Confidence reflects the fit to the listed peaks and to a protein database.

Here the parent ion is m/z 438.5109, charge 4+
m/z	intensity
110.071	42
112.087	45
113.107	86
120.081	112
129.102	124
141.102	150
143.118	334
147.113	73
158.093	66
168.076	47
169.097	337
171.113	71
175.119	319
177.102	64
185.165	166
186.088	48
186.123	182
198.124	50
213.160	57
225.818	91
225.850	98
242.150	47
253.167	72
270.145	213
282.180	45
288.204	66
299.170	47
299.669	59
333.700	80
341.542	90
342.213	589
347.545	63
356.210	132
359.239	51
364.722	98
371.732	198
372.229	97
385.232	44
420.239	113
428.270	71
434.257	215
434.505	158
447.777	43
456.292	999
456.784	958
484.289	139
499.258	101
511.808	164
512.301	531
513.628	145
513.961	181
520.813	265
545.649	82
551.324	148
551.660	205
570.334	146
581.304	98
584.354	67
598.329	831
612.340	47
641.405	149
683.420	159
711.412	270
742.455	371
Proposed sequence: VLRDNIQGITK(+57.02)PAIR
Confidence in the match: fairly high
Modifications: carbamidomethylation on K11 | Calculated monoisotopic mass: 1750.0214 Da | Precursor mass error: -3.9 ppm | Bonds covered: 13 of 14 | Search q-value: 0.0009 | Source protein: Histone H4 (H4C1, P62805) | Protein positions: 22-36 | Stretches of unproven order: R3-D4
Peak annotations:
y_1: 175.119
y_2: 288.204
y_3: 359.239
y_4: 456.292
y_5: 641.405
y_6: 742.455
y_6++: 371.732
y_7++: 428.270
y_8++: 456.784
y_9++: 520.813
y_9+++: 347.545
y_13+++: 513.628
y_14+++: 551.324
b_2: 213.160
b_4: 484.289
b_5: 598.329
b_5++: 299.669
b_6: 711.412
b_6++: 356.210
b_7++: 420.239
y_1-NH3: 158.093
y_3-NH3: 342.213
y_8-H2O++: 447.777
y_9-H2O++: 511.808
y_9-NH3++: 512.301
b_5-NH3: 581.304
a_2: 185.165
a_5: 570.334
a_6: 683.420
precursor-NH3++++: 434.257
int(PA-CO): 141.102
int(GI-CO): 143.118
int(PA): 169.097
int(GI): 171.113
int(QG): 186.088
int(IQ): 242.150
int(PAI): 282.180
int(IQG): 299.170
int(LRDN): 499.258
imm(R-NH3): 112.087
precursor-NH3++++ iso1: 434.505
y_13+++ iso1: 513.961
y_14+++ iso1: 551.660

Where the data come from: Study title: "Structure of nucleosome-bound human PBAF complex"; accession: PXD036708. Origin (species): Homo sapiens. Sample conditions: strain: Expi293F; material: purified recombinant PBAF complex bound to acetylated nucleosome; treatment: DSS cross-linking with ADP-BeF3. Digested with trypsin. Instrument: Q Exactive; fragmentation: HCD.